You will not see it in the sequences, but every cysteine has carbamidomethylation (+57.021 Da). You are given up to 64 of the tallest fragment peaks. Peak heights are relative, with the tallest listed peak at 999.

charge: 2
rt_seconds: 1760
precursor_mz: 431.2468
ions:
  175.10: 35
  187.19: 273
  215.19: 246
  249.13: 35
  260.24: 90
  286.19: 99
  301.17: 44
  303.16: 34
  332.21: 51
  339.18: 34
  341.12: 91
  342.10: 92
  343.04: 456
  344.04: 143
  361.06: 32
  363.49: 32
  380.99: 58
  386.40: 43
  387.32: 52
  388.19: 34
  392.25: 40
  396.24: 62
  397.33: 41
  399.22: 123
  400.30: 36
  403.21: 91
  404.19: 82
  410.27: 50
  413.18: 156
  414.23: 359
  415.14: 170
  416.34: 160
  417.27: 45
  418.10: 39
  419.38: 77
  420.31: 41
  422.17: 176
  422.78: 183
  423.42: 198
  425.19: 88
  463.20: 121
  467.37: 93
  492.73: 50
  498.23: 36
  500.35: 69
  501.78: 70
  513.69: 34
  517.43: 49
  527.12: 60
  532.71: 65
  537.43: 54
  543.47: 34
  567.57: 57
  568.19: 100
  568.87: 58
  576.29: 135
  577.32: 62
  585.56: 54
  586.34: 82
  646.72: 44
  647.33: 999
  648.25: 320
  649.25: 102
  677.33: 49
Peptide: TLALANMK
Confidence: 98%
Other candidates: none found
PTMs: none
Elemental formula: C37H68N10O11S
Error: +0.1 ppm
Share of listed intensity explained: 38%
From protein: Uncharacterized protein (CHLRE_10g438500v5, A8IIT0)
Taxon: Chlamydomonas reinhardtii
Annotation:
y3 +NMK 392.25
y4 +A 463.20
y5 +L 576.29
y6 +A 647.33
b2 +TL 215.19
b3 +A 286.19
b4 +L 399.22
a2 187.19
precursor-18(2+) 422.17
b4 M+1 400.30
y5 M+1 577.32
y6 M+1 648.25

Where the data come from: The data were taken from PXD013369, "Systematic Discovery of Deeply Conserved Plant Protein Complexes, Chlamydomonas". This one is from Chlamydomonas reinhardtii. Co-fractionation mass spectrometry (CF-MS) of Chlamydomonas reinhardtii native protein extracts, used to find conserved plant protein complexes. Whole-organism extract of strain UTEX 90 was separated by size exclusion and by ion exchange chromatography. An attempted nuclear extract of the cell-wall-less strain UTEX 2337 was separated by size exclusion. Each fraction was analysed by LC-MS/MS. Recorded for this sample: run type: fraction series; material: whole cells; fraction: 50. Enzyme used for proteolysis: trypsin. The experiment used CID for fragmentation. Fragment tolerance: 0.5 m/z.